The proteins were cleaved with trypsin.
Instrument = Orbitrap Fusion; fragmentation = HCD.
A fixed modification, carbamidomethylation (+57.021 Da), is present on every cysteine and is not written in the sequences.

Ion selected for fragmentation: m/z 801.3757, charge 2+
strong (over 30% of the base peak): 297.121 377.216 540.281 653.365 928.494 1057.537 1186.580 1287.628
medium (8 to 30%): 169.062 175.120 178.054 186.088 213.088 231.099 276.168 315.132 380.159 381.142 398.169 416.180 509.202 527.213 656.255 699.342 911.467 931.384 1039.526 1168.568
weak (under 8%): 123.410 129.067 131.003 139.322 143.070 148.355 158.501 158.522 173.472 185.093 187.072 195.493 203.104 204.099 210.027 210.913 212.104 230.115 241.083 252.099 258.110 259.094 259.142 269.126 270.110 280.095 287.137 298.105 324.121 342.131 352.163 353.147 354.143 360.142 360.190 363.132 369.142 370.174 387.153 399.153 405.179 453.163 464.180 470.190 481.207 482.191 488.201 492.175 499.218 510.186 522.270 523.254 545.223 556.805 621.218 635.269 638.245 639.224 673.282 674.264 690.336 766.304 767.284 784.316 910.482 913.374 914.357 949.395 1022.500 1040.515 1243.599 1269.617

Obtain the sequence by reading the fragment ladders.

With m/z 801.3757 and charge 2+, the precursor has a neutral mass of 1600.737 Da.

Start at 19.018 (water plus a proton) and follow the y series from the C-terminus:
y1 175.120: +156.102 = R
y2 276.168: +101.048 = T
y3 377.216: +101.048 = T
y4 540.281: +163.065 = Y
y5 653.365: +113.084 = L/I
y7 928.494: +275.129 = a gap consistent with F + Q, or K + M(+15.99)
y8 1057.537: +129.043 = E
y9 1186.580: +129.043 = E
y10 1287.628: +101.048 = T
Last y -> MH+ (whole peptide): 314.12 = unidentified residues

b ions in order from the N-terminus, measured from a proton (1.007):
b? 187.072: +186.065 = a gap consistent with W, or A + D, or E + G
b? 315.132: +128.060 = Q
b? 416.180: +101.048 = T
b? 545.223: +129.043 = E
b? 674.264: +129.041 = E
b? 949.395: +275.131 = a gap consistent with F + Q, or K + M(+15.99)

The steps fix [186.065 Da]QTEE[275.131 Da]LYTTR, where a mass stands for residues that they leave open. Any L could be I.

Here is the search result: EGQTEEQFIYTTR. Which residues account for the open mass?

EG weighs 186.064, for the gap of 186.065.
QF weighs 275.127, for the gap of 275.131.
Its calculated mass is 1600.737 Da, and the precursor gives 1600.737.

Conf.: 99%
Assignments: b2-H2O at 169.062, y1 at 175.120, internal-TT-H2O at 185.093, internal-GQ at 186.088, b2 at 187.072, internal-TT at 203.104, internal-QT-H2O at 212.104, internal-TE-H2O at 213.088, internal-QT at 230.115, internal-TE at 231.099, internal-EE-H2O at 241.083, internal-EQ at 258.110, internal-EE at 259.094, y2-NH3 at 259.142, y2 at 276.168, a3 at 287.137, b3-H2O at 297.121, b3-NH3 at 298.105, b3 at 315.132, internal-TEE-H2O at 342.131, internal-TEE at 360.142, y3-NH3 at 360.190, internal-EEQ-H2O at 369.142, y3 at 377.216, internal-EEQ at 387.153, b4-H2O at 398.169, b4-NH3 at 399.153, internal-EQF at 405.179, b4 at 416.180, internal-QTEE at 488.201, y4-H2O at 522.270, y4-NH3 at 523.254, b5-H2O at 527.213, y4 at 540.281, b5 at 545.223, y5 at 653.365, b6-H2O at 656.255, b6 at 674.264, y11-H2O^2 at 699.342, b7-H2O at 784.316, y7-H2O at 910.482, y7-NH3 at 911.467, y7 at 928.494, b8-H2O at 931.384, b8 at 949.395, y8-H2O at 1039.526, y8-NH3 at 1040.515, y8 at 1057.537, y9-H2O at 1168.568, y9 at 1186.580, y10-H2O at 1269.617, y10 at 1287.628